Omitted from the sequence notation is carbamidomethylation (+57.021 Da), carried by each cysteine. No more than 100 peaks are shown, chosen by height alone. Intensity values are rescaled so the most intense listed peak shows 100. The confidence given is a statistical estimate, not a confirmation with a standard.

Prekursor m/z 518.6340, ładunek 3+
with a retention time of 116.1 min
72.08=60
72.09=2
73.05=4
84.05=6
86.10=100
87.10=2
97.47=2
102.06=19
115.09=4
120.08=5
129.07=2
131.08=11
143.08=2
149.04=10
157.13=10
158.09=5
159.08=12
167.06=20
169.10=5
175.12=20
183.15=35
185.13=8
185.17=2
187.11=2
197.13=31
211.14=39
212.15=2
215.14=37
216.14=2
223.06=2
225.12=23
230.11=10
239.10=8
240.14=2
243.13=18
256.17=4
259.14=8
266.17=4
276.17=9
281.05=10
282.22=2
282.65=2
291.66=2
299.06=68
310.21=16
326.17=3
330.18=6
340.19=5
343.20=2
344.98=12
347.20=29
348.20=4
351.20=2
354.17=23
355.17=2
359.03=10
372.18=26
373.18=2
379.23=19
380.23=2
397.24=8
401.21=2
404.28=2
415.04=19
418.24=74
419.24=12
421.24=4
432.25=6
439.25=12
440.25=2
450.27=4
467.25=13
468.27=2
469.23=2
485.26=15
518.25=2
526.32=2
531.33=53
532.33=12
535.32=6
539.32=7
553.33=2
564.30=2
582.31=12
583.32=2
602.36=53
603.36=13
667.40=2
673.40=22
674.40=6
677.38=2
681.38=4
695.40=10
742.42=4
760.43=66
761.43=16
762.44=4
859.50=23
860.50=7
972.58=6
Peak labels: y1 175.12 | y2 276.17 | y3 347.20 | y4 418.24 | y5 531.33 | y5++ 266.17 | y6 602.36 | y7 673.40 | y8 760.43 | y9 859.50 | y10 972.58 | y11++ 535.32 | b2 243.13 | b3 372.18 | b4 485.26 | b5 582.31 | b6 695.40 | y1-NH3 158.09 | y2-NH3 259.14 | y3-NH3 330.18 | y4-NH3 401.21 | y8-H2O 742.42 | y11-H2O++ 526.32 | b2-H2O 225.12 | b3-H2O 354.17 | b4-H2O 467.25 | b5-H2O 564.30 | b6-H2O 677.38 | a1 102.06 | a2 215.14 | a6 667.40 | int. AA-CO 115.09 | int. SA-CO 131.08 | int. AA 143.08 | int. AL-CO 157.13 | int. SA 159.08 | int. VS-H2O 169.10 | int. IP-CO 183.15 | int. AL 185.13 | int. VS 187.11 | int. IP 211.14 | int. SAA 230.11 | int. AAL 256.17 | int. PLV 310.21 | int. EIP 340.19 | int. SAAL 343.20 | int. PLVS 397.24 | int. PLVSAA 539.32 | Imm-V 72.08 | Imm-E-H2O 84.05 | Imm-L/I 86.10 | Imm-L/I isotope 87.10 | int. IP isotope 212.15 | a2 isotope 216.14 | y3 isotope 348.20 | b3-H2O isotope 355.17 | b3 isotope 373.18 | y4 isotope 419.24 | y5 isotope 532.33 | b5 isotope 583.32 | y6 isotope 603.36 | y7 isotope 674.40 | y8 isotope 761.43 | y8 2nd isotope 762.44 | y9 isotope 860.50
Proposed sequence: EIEIPLVSAALAATR, probability 99%
Mods: none | Chemical formula: C69H120N18O22 | Matched intensity: 78% | Backbone bonds with an ion: 13 of 14 | From protein: DNA-binding transcriptional regulator NtrC (ntrC, A0A3G8M5N9) | Residues: 443-457 | Precursor neutral mass: 1552.880 Da | Order not shown by the fragments: E1-I2

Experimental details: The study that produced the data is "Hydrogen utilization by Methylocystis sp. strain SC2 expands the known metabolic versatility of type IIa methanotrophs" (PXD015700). Taxon: Methylocystis hydrogenophila. Experimental condition: strain: SC2; material: cells. The proteins had been digested by trypsin. Mass spectrometer used: Q Exactive.